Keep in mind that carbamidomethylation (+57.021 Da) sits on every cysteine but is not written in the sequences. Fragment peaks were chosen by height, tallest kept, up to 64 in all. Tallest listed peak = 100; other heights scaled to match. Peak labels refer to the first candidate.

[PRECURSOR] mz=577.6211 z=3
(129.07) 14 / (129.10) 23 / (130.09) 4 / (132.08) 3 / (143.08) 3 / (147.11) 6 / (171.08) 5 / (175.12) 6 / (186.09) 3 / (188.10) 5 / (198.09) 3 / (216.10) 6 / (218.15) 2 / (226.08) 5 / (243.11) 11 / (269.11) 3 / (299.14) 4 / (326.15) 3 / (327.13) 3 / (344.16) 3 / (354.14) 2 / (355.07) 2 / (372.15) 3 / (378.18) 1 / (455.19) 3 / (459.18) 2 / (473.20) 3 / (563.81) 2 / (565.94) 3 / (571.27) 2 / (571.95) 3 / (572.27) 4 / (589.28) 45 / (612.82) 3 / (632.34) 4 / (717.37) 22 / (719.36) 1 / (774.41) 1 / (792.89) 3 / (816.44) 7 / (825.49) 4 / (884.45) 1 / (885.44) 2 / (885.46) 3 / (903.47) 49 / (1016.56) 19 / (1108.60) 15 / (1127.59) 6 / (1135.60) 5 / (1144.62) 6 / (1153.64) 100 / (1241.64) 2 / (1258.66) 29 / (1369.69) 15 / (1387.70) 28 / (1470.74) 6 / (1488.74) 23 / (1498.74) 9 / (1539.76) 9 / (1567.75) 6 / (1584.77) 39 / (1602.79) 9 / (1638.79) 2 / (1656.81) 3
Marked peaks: 147.11 y1 +K, 218.15 y2 +A, 378.18 y3 +C, 589.28 y5 +PN, 717.37 y6 +K, 816.44 y7 +V, 903.47 y8 +S, 1016.56 y9 +I, 1144.62 y10 +Q, 1258.66 y11 +N, 1387.70 y12 +E, 1488.74 y13 +T, 1602.79 y14 +N, 129.07 b2 +GA, 243.11 b3 +N, 344.16 b4 +T, 473.20 b5 +E, 129.10 y1-H2O, 130.09 y1-NH3, 885.46 y8-H2O, 1127.59 y10-NH3, 563.81 y10-H2O^2, 1241.64 y11-NH3, 1369.69 y12-H2O, 1470.74 y13-H2O, 792.89 y14-H2O^2, 1656.81 y15-NH3, 226.08 b3-NH3, 326.15 b4-H2O, 327.13 b4-NH3, 455.19 b5-H2O, 186.09 int AN, 188.10 int NT-CO, 198.09 int NT-H2O, 216.10 int NT, 354.14 int ENQ-H2O, 372.15 int ENQ, 459.18 int NTEN
Best candidate: GANTENQISVKPNCAK - confident
Modifications: only the fixed ones | Precursor mass error: -0.2 ppm | Share of listed intensity explained: 61% | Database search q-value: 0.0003 | From protein: Uncharacterized protein (NEMVEDRAFT_v1g207263, A7S5U6)

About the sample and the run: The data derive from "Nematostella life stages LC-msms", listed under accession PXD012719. Sample species: Nematostella vectensis. Protease for the digest: trypsin. Data acquired on Q Exactive. Processing: isotope clusters collapsed and converted to charge 1; other peaks left as measured.